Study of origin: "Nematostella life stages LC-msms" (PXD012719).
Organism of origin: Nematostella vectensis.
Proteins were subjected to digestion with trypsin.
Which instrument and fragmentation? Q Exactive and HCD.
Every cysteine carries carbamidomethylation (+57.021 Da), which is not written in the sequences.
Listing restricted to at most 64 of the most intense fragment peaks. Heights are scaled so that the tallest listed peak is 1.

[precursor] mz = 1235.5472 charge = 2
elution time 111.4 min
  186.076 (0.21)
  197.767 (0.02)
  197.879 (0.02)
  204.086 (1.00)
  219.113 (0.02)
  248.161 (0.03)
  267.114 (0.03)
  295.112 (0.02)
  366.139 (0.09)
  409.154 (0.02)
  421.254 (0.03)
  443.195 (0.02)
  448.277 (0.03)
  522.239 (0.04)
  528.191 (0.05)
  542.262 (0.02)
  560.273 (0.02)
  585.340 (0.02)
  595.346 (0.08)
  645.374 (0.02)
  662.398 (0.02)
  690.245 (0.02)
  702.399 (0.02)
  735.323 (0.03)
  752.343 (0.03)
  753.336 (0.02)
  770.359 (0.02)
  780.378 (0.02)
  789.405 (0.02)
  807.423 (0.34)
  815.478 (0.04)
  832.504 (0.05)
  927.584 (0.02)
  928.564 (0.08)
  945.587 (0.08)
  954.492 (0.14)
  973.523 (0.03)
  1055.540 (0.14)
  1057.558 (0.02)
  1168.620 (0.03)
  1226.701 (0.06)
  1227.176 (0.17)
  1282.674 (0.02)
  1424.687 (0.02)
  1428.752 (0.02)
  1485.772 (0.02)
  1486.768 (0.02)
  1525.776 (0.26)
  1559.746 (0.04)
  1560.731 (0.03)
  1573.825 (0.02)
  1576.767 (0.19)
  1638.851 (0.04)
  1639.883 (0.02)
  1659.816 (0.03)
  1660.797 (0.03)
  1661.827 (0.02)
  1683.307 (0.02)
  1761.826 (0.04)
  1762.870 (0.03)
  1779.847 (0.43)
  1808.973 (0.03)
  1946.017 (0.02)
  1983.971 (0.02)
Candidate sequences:
  YMN[Glycan:HexNAc2Hex3]LTFPDFTVTK as its M+1 isotope, probability 90%
Molecular formula: C108H165N17O46S
Share of listed intensity explained: 66%
Stretches of unproven order: Y1-M2, P7-D8, T10-V11, T12-K13
Fragment assignments:
  186.076 (0.21) [HexNAc-H2O oxonium]
  197.767 (0.02) [n/a]
  197.879 (0.02) [n/a]
  204.086 (1.00) [HexNAc oxonium]
  219.113 (0.02) [n/a]
  248.161 (0.03) [y2]
  267.114 (0.03) [a2]
  295.112 (0.02) [b2]
  366.139 (0.09) [HexHexNAc oxonium]
  409.154 (0.02) [b3]
  421.254 (0.03) [n/a]
  443.195 (0.02) [n/a]
  448.277 (0.03) [y4]
  522.239 (0.04) [b4]
  528.191 (0.05) [Hex2HexNAc oxonium]
  542.262 (0.02) [n/a]
  560.273 (0.02) [int PDFTV]
  585.340 (0.02) [n/a]
  595.346 (0.08) [y5]
  645.374 (0.02) [n/a]
  662.398 (0.02) [n/a]
  690.245 (0.02) [n/a]
  702.399 (0.02) [n/a]
  735.323 (0.03) [n/a]
  752.343 (0.03) [b6-H2O]
  753.336 (0.02) [b6-NH3]
  770.359 (0.02) [b6]
  780.378 (0.02) [n/a]
  789.405 (0.02) [y7-H2O]
  807.423 (0.34) [y7]
  815.478 (0.04) [n/a]
  832.504 (0.05) [n/a]
  927.584 (0.02) [n/a]
  928.564 (0.08) [n/a]
  945.587 (0.08) [n/a]
  954.492 (0.14) [y8]
  973.523 (0.03) [n/a]
  1055.540 (0.14) [y9]
  1057.558 (0.02) [n/a]
  1168.620 (0.03) [y10]
  1226.701 (0.06) [n/a]
  1227.176 (0.17) [n/a]
  1282.674 (0.02) [y11]
  1424.687 (0.02) [n/a]
  1428.752 (0.02) [n/a]
  1485.772 (0.02) [n/a]
  1486.768 (0.02) [n/a]
  1525.776 (0.26) [n/a]
  1559.746 (0.04) [n/a]
  1560.731 (0.03) [n/a]
  1573.825 (0.02) [n/a]
  1576.767 (0.19) [Y0]
  1638.851 (0.04) [n/a]
  1639.883 (0.02) [n/a]
  1659.816 (0.03) [n/a]
  1660.797 (0.03) [n/a]
  1661.827 (0.02) [n/a]
  1683.307 (0.02) [n/a]
  1761.826 (0.04) [n/a]
  1762.870 (0.03) [n/a]
  1779.847 (0.43) [Y1]
  1808.973 (0.03) [n/a]
  1946.017 (0.02) [n/a]
  1983.971 (0.02) [n/a]